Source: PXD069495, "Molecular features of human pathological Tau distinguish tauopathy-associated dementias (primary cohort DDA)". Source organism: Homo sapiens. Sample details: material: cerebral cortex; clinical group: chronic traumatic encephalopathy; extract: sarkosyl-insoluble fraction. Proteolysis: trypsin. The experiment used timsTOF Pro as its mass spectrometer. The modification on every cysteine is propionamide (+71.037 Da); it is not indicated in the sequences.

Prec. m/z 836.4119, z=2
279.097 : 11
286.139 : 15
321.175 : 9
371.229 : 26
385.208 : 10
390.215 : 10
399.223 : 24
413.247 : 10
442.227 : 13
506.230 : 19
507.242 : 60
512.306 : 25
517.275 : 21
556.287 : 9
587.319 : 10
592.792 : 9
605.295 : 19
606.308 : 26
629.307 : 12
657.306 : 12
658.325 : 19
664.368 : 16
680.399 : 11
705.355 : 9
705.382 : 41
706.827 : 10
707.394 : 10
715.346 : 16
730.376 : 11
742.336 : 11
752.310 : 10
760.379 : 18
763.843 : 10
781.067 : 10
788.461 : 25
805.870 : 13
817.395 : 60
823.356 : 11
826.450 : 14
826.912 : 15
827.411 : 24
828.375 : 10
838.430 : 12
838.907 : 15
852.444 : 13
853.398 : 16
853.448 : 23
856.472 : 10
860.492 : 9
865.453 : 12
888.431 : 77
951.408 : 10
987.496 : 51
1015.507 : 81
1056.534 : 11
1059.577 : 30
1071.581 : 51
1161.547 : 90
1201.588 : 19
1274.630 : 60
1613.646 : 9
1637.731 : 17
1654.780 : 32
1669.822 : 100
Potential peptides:
- IENNWYFVVADSSK: 99%
Mods: none; Chemical formula: C77H110N18O24; Error: +9.1 ppm; Matched intensity: 25%; Protein match: Leucine-rich glioma-inactivated protein 1 (LGI1, O95970); Location: 340-353; Observed mass: 1670.809 Da
Marked peaks: 286.139 int. VAD | 321.175 y3 | 385.208 int. VVAD | 507.242 y5 | 592.792 y10-NH3++ | 606.308 y6 | 629.307 a5 | 657.306 b5 | 658.325 y11++ | 705.382 y7 | 706.827 y12-NH3++ | 715.346 y12++ | 827.411 prec-H2O++ | 852.444 y8 | 1015.507 y9 | 1201.588 y10